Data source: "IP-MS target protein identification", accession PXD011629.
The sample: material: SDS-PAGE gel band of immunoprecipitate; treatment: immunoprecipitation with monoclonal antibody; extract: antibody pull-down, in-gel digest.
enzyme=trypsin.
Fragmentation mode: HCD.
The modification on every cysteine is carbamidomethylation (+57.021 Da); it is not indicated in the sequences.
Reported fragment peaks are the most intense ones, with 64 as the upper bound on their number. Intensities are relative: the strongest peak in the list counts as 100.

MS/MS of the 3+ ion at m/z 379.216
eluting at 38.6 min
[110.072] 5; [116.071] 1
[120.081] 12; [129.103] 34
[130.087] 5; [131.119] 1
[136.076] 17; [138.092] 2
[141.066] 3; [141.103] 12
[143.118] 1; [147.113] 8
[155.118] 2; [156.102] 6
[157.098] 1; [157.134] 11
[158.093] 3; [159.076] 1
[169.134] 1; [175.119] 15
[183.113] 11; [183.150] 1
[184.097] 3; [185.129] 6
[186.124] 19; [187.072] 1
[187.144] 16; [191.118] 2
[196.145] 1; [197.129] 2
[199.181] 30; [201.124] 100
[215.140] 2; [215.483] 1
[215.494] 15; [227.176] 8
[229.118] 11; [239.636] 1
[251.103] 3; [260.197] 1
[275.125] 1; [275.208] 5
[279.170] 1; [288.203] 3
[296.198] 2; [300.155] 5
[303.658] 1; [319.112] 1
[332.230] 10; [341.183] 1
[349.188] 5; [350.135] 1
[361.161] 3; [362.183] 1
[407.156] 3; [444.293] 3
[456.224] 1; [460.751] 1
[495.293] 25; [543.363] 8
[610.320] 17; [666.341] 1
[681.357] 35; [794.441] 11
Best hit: DLILADYGKK
Conf.: 0.99
Monoisotopic mass: 1134.6285 Da
Explained intensity: 71%
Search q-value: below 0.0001
Order taken from the database: D1-L2
Ions assigned:
129.10  y1-18
130.09  y1-17
136.08  Y immonium
147.11  y1
157.13  int(LA-28)
159.08  int(AD-28)
185.13  int(LA)
186.12  int(GK)
187.07  int(AD)
199.18  int(LI-28)
201.12  a2
227.18  int(LI)
229.12  b2
239.64  y4-17^2+
275.21  y2
300.16  int(LAD)
332.23  y3
341.18  y6^2+
349.19  int(YGK)
350.14  int(ADY)
407.16  int(ADYG)
495.29  y4
610.32  y5
681.36  y6
794.44  y7